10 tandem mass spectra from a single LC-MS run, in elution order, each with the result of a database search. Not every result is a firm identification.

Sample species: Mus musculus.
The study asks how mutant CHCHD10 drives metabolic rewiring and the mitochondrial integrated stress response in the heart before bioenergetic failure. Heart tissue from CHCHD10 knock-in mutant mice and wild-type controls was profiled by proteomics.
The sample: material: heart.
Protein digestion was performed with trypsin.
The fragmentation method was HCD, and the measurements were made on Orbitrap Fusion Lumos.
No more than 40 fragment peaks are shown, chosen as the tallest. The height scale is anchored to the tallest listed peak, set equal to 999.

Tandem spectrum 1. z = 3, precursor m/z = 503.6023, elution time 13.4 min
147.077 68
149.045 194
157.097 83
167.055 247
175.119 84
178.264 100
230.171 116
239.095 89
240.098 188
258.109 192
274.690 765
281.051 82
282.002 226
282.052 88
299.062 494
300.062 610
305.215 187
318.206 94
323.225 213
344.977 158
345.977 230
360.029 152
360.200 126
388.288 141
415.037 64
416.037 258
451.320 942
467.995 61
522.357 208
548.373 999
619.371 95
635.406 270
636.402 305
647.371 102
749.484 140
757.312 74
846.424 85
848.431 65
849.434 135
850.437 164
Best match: ASSEGAQGSVSPK(tmtpro) [toss-up]
Identified fragments: y2 (548.373), y1 (451.320), y2^2 (274.690), y3 (635.406), EGA internal (258.109), EGA-18 internal (240.098), tag ion (305.215), y3^2 (318.206), b9-18 (757.312)

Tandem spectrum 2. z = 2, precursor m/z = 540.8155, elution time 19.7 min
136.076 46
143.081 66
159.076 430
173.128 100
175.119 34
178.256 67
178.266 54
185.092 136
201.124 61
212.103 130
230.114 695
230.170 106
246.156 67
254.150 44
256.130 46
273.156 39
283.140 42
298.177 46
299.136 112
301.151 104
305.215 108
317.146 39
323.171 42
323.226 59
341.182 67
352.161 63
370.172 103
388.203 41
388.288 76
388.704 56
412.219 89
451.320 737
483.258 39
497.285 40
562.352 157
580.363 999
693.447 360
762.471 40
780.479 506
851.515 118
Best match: SAAASLEK(tmtpro) [near certain]
Intensity explained: 78%; Protein match: Titin (Ttn, A2ASS6)
Identified fragments: y2 (580.363), y1 (451.320), b3 (230.114), y4 (780.479), b2 (159.076), y3 (693.447), y2-18 (562.352), b3-18 (212.103), y5 (851.515), tag ion (305.215), b4 (301.151), b5-18 (370.172), SL-28 internal (173.128), AA internal (143.081), SL internal (201.124), b4-18 (283.140), y4-18 (762.471), a4 (273.156), b6-18 (483.258)

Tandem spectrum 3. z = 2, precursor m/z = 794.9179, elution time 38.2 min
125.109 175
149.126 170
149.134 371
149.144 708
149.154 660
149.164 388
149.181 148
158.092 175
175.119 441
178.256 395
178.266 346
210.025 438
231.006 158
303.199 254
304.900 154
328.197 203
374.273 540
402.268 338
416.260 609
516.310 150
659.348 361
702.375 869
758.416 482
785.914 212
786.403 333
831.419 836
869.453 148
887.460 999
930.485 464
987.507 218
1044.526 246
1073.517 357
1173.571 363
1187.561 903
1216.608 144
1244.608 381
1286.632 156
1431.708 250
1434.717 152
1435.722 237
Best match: (tmtpro)-VNSD(-h2o)EVGGEALGR [toss-up]; or (tmtpro)-VNS(-h2o)DEVGGEALGR [long shot]
Identified fragments, assuming the first: y9 (887.460), b4 (702.375), b5 (831.419), y4 (416.260), y8 (758.416), b6 (930.485), y1 (175.119), b10 (1244.608), b9 (1173.571), y7 (659.348), parent-17^2 (786.403), b8 (1044.526), b7 (987.507), parent-18^2 (785.914), y3-17 (328.197), y1-17 (158.092), y9-18 (869.453), a10 (1216.608)

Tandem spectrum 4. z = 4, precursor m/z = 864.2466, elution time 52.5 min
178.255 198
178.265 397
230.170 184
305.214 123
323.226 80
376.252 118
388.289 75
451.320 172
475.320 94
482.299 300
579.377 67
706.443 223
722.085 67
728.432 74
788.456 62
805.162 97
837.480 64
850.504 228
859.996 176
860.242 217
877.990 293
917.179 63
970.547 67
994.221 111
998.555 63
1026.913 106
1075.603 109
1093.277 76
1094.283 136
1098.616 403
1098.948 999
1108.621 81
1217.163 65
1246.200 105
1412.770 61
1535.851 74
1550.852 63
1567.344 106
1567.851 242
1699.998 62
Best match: (tmtpro)-AVNQAGVGK(tmtpro)PSDLAGPVVAETRPGTK(tmtpro), carrying a sodium ion in place of a proton (+21.982 Da) at an undetermined site [toss-up]
Identified fragments: y6^2 (482.299), b12^2 (877.990), y14^2 (850.504), y4 (706.443), parent-17^4 13C (860.242), parent-17^4 (859.996), y1 (451.320), tag ion (305.214), b1 (376.252), y7-17 (1075.603), y25^3 (1026.913), b20^2 (1246.200), b2 (475.320), y19^3 (837.480), b15^2 (998.555), y14 (1699.998), b5 (788.456)

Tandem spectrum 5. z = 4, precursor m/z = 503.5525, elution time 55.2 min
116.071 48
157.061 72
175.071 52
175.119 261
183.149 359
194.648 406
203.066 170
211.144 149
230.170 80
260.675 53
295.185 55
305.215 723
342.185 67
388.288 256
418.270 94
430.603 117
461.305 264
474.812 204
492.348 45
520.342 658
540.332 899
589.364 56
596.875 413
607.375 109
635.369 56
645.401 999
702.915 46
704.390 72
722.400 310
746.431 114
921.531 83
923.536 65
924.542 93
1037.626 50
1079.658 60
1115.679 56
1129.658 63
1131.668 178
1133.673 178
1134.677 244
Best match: SK(tmtpro)SDPIMLLK(tmtpro)DR [near certain]
Intensity explained: 74%; Protein match: Pyruvate dehydrogenase E1 component subunit alpha, somatic form, mitochondrial (Pdha1, P35486)
Identified fragments: y8^2 (645.401), y6^2 (540.332), tag ion (305.215), b2 (520.342), y7^2 (596.875), PI-28 internal (183.149), b4 (722.400), y1 (175.119), y5^2 (474.812), SD internal (203.066), PI internal (211.144), y8^3 (430.603), y10^2 (746.431), b3 (607.375), y4^2 (418.270), b4-18 (704.390), PIM internal (342.185), y6 (1079.658), b3-18 (589.364), K(tmtpro)SD internal (635.369), b3-18^2 (295.185), b2^2 (260.675), SD-28 internal (175.071), y9^2 (702.915), a2 (492.348)

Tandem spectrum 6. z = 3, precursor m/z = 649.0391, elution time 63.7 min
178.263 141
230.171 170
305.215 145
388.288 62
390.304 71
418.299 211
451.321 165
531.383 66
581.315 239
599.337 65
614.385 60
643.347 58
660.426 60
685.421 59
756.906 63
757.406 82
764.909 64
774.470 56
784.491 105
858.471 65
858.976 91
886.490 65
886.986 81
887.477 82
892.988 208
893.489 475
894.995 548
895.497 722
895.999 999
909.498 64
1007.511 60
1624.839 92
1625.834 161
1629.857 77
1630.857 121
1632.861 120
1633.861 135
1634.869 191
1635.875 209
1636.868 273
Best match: (tmtpro)-IIENLHDVAYK(tmtpro) and a sodium ion in place of a proton (+21.982 Da), position not fixed by the fragments [very likely]
Protein match: Cytochrome b-c1 complex subunit 2, mitochondrial (Uqcrc2, Q9DB77)
Identified fragments: b7^2 (581.315), b1 (418.299), y1 (451.321), tag ion (305.215), y4 (784.491), a1 (390.304), b2 (531.383), b3 (660.426), y2 (614.385), y3 (685.421), y8^2 (643.347), b4 (774.470)

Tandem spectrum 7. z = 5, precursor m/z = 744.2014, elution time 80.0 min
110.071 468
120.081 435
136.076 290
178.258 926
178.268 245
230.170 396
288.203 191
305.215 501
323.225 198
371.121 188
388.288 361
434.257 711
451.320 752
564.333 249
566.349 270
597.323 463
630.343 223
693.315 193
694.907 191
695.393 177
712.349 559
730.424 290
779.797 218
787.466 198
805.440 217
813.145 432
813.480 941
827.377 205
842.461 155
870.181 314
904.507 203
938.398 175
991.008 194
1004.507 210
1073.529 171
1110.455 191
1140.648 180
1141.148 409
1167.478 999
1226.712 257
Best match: (tmtpro)-EYDDN(-nh3)GEGITIFRPLHLANK(tmtpro)FEDK(tmtpro) [likely]
Identified fragments: b8 (1167.478), y15^3 13C (813.480), y1 (451.320), b1 (434.257), b3 (712.349), tag ion (305.215), Imm-H (110.071), b2 (597.323), Imm-F (120.081), y15^3 (813.145), Imm-Y (136.076), y7^2 (730.424), y2 (566.349), b15^2 (1004.507), b4 (827.377), y6^2 (694.907), b7 (1110.455), y3 (695.393), y4 (842.461)

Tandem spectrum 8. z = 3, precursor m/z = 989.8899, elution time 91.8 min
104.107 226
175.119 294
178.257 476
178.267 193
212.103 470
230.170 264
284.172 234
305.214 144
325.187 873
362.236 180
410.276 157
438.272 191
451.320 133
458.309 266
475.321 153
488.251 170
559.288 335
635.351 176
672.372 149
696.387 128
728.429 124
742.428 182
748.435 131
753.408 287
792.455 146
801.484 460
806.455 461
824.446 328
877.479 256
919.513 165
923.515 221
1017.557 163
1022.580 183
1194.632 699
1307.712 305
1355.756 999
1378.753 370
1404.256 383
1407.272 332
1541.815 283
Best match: (tmtpro)-GLC(cam)LESSK(tmtpro)QPGAITDLTEAVLR with an M+1 precursor [near certain]
Intensity explained: 33%; Protein match: Microtubule-associated protein (Map4, A0A0G2JFH2)
Identified fragments: y13 (1355.756), b9^2 (806.455), y7 (801.484), y1 (175.119), y4 (458.309), b5 (877.479), b8^2 (742.428), b1 (362.236), b3 (635.351), y9 (1017.557), b2 (475.321), tag ion (305.214), b4 (748.435)

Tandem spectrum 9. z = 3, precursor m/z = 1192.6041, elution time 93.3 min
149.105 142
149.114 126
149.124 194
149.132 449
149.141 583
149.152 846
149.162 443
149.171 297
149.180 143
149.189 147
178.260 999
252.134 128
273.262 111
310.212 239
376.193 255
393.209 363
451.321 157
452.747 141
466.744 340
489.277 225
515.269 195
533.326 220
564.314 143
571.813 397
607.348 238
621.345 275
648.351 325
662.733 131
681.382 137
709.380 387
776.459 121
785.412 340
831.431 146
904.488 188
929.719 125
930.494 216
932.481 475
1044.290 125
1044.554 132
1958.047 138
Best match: (tmtpro)-LN(deam)DHFPLVVWQTGSGTQTNMNVNEVISNR [very likely]
Intensity explained: 39%; Protein match: Fumarate hydratase, mitochondrial (Fh, P97807)
Identified fragments: b5 (932.481), b7^2 (571.813), b4^2 (393.209), b4 (785.412), b5^2 (466.744), b3 (648.351), b8^2 (621.345), y3 (376.193), PLV internal (310.212), y4 (489.277), b2 (533.326), y8 (930.494), b6^2 (515.269), a5 (904.488), y7 (831.431)

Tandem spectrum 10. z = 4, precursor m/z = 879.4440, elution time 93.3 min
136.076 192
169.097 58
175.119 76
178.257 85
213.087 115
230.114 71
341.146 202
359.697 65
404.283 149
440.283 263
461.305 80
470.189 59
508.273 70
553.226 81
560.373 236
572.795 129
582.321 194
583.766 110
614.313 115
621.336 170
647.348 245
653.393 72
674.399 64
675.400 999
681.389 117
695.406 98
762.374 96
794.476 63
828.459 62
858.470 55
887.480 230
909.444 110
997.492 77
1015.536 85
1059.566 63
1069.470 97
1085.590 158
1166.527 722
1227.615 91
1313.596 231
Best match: (tmtpro)-GC(cam)VPAAAQPGSYPALSAQAAQEPAAFWGPLAR [toss-up]
Identified fragments: Imm-Y (136.076), b3 (621.336), y10 (1085.590), y1 (175.119), b8 (1059.566)